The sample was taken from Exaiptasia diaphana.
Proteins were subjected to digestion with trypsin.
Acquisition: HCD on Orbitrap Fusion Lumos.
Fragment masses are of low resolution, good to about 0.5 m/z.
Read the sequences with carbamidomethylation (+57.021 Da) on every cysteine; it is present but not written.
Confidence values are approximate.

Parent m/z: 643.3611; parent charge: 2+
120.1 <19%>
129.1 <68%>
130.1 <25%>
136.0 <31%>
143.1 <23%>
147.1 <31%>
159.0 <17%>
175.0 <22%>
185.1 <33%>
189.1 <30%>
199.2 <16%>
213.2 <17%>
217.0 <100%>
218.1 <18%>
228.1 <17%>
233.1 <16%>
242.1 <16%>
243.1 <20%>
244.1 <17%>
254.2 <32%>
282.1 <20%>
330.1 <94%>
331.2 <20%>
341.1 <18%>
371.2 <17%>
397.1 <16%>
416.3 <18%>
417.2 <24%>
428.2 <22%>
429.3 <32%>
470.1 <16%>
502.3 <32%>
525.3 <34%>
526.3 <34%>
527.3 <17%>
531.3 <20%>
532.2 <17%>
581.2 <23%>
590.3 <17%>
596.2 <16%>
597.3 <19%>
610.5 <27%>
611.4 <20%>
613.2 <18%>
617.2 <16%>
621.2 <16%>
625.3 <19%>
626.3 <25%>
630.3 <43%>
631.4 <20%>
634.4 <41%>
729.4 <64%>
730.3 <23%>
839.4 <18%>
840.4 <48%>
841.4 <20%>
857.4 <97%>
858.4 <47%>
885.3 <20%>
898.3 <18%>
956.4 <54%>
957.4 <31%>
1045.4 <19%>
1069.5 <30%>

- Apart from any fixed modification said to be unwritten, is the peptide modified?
  No, none.

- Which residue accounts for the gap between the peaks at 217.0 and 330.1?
  Difference 113.1, in line with leucine or isoleucine (L/I) (residue mass 113.1).

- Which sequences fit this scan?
  SELVQVQNQLK, very high, 99%

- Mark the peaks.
  147.1 -> y1 | 502.3 -> y4 | 630.3 -> y5 | 729.4 -> y6 | 857.4 -> y7 | 956.4 -> y8 | 1069.5 -> y9 | 217.0 -> b2 | 330.1 -> b3 | 898.3 -> b8 | 129.1 -> y1-H2O | 242.1 -> y2-H2O | 371.2 -> y3-NH3 | 189.1 -> a2 | 429.3 -> b4 or y7++ | 634.4 -> precursor-H2O++ | 631.4 -> y5 isotope | 730.3 -> y6 isotope | 858.4 -> y7 isotope | 957.4 -> y8 isotope